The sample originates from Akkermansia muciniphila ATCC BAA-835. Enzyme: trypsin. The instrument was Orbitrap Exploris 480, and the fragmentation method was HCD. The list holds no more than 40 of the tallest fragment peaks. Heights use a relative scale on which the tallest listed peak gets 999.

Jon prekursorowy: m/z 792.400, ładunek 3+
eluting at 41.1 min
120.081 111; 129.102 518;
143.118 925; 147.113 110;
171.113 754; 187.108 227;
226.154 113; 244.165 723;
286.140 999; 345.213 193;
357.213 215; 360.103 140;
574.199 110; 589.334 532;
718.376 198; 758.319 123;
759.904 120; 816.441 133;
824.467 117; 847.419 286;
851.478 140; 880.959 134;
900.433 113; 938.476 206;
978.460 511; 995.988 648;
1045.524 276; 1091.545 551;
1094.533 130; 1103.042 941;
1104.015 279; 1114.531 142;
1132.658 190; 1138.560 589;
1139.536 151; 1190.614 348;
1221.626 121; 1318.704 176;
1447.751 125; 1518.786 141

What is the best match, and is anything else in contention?
VADVDDELAEKVLMEEPFTPK, probable, 90%

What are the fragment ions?
- F immonium, 120.081
- y1-H2O, 129.102
- a2, 143.118
- y1, 147.113
- b2, 171.113
- y2-H2O, 226.154
- y2, 244.165
- b3, 286.140
- y3, 345.213
- int EKV, 357.213
- int DDE, 360.103
- y5, 589.334
- y6, 718.376
- y13++, 759.904
- y14++, 816.441
- y7, 847.419
- y15++, 880.959
- y16++, 938.476
- y8, 978.460
- y17++, 995.988
- y18++, 1045.524
- y9, 1091.545
- y19++, 1103.042
- y20++, 1138.560
- y10, 1190.614
- y11, 1318.704
- y12, 1447.751
- y13, 1518.786